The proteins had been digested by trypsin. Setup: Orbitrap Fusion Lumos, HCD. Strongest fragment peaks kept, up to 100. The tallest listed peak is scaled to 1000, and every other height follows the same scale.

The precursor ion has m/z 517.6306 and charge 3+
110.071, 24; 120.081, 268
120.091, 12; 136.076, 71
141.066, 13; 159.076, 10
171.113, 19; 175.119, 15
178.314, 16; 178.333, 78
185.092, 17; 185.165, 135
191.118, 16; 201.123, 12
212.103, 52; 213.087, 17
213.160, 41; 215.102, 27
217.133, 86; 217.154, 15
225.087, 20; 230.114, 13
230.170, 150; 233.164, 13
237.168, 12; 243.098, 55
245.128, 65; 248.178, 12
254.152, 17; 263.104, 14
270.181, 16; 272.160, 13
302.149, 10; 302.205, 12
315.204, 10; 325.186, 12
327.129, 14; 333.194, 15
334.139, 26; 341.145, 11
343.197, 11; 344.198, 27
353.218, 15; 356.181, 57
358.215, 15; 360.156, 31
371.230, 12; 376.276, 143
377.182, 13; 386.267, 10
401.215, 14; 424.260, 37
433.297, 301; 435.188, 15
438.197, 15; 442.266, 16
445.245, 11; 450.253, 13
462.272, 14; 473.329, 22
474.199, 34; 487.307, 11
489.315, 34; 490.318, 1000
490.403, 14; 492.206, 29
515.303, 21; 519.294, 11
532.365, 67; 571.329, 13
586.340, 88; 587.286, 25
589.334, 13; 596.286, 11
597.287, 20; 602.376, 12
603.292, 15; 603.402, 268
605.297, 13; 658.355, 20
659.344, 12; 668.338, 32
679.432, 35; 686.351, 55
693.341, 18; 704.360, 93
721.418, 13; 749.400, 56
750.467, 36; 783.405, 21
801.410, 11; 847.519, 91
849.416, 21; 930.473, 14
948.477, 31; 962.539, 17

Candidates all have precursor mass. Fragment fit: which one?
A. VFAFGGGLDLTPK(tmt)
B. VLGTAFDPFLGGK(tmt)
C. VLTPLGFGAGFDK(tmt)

Candidate B, VLGTAFDPFLGGK(tmt). Ion matches (b and y): 5 for A, 18 for B and 2 for C.

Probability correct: 99%
Fragment matches: y_1+ (376.28) | y_2+ (433.30) | y_2++ (217.15) | y_3+ (490.32) | y_4+ (603.40) | y_4++ (302.21) | y_5+ (750.47) | y_6+ (847.52) | y_6++ (424.26) | y_7+ (962.54) | b_2+ (213.16) | b_3+ (270.18) | b_4+ (371.23) | b_5+ (442.27) | b_6+ (589.33) | b_7+ (704.36) | b_8+ (801.41) | b_9+ (948.48) | b_4-H2O+ (353.22) | b_6-H2O+ (571.33) | b_7-H2O+ (686.35) | b_8-H2O+ (783.41) | b_9-H2O+ (930.47) | a_2+ (185.17) | int GT-H2O (141.07) | int GT (159.08) | int LG (171.11) | int DP-CO (185.09) | int GTA-H2O (212.10) | int DP (213.09) | int PF-CO (217.13) | int GTA (230.11) | int PF (245.13) | int LGT-H2O (254.15) | int FD (263.10) | int LGT (272.16) | int AFD (334.14) | int LGTA (343.20) | int PFL (358.22) | int FDP (360.16) | int GTAF (377.18) | int TAFD (435.19) | Imm-F (120.08) | tag ion (230.17)